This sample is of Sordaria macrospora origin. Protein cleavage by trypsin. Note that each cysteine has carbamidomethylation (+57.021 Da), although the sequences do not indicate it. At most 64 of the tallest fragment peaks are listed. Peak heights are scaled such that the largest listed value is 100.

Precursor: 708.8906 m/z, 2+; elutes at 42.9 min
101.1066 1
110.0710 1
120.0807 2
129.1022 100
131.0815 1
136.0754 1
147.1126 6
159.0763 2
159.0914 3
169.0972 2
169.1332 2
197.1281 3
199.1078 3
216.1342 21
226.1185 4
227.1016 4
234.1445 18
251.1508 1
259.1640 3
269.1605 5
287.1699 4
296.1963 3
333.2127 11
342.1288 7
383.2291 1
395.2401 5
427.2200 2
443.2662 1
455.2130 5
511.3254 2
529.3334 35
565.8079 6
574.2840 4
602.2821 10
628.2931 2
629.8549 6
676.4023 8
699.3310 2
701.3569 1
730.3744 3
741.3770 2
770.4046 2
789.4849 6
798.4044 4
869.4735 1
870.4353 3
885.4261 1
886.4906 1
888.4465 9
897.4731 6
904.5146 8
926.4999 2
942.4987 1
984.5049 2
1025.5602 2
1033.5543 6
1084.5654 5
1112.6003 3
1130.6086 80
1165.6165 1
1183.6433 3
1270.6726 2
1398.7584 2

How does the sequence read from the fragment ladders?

Precursor m/z 708.8906 at 2+ works out to 1415.767 Da neutral mass.

y-ion ladder, read starting at the C-terminus, from H2O plus a proton (19.018):
y1 147.1126: +128.0948 = K
y2 234.1445: +87.0319 = S
y3 333.2127: +99.0682 = V
y5 529.3334: +196.1207 = a gap, perhaps P + V
y6 676.4023: +147.0689 = F
y7 789.4849: +113.0826 = L/I
y8 904.5146: +115.0297 = D
y9 1033.5543: +129.0397 = E
y10 1130.6086: +97.0543 = P
Step from the last y ion to MH+: 286.17 = a gap that this step does not resolve

b series (read from the N-terminus; start 1.007, a proton):
b2 159.0763: +158.0690 = a gap, perhaps A + S, or G + T
b3 287.1699: +128.0936 = K
b ion 628.2931: +341.1232 = a gap that this step does not resolve
b ion 741.3770: +113.0839 = L/I
b ion 888.4465: +147.0695 = F
b ion 1084.5654: +196.1189 = a gap, perhaps P + V
b ion 1183.6433: +99.0779 = V
b ion 1270.6726: +87.0293 = S
MH+ minus water minus the last b ion: 128.09 = K

Combined: {158.0690}KPEDLF{196.1189}VSK. These steps give only the mass of each gap. Any L could be I.

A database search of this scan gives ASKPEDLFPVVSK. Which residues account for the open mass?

AS accounts for the 158.0690 gap (calc. 158.069).
PV accounts for the 196.1189 gap (calc. 196.121).
Total: 1415.766 Da calculated, 1415.767 Da from the precursor.

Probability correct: 99%
Fragment annotation: 129.10 [y1-H2O]; 1130.61 [y10]; 529.33 [y5]; 216.13 [y2-H2O]; 234.14 [y2]; 333.21 [y3]; 602.28 [int. PEDLF]; 888.45 [b8]; 676.40 [y6]; 904.51 [y8]; 342.13 [int. PED]; 1033.55 [y9]; 147.11 [y1]; 789.48 [y7]; 629.85 [y11^2]; 565.81 [y10^2]; 455.21 [int. PEDL]; 1084.57 [b10]; 269.16 [b3-H2O]; 287.17 [b3]; 227.10 [int. PE]; 296.20 [int. PVV]; 1112.60 [y10-H2O]; 197.13 [int. PV]; 870.44 [b8-H2O]; 1183.64 [b11]; 199.11 [int. PE-CO]; 120.08 [Imm-F]; 169.13 [int. PV-CO]; 741.38 [b7]; 628.29 [b6]; 699.33 [int. PEDLFP]; 159.08 [b2]; 511.33 [y5-H2O]; 1270.67 [b12]; 1165.62 [b11-H2O]; 383.23 [int. PVVS]; 443.27 [int. FPVV]; 101.11 [Imm-K]; 131.08 [a2]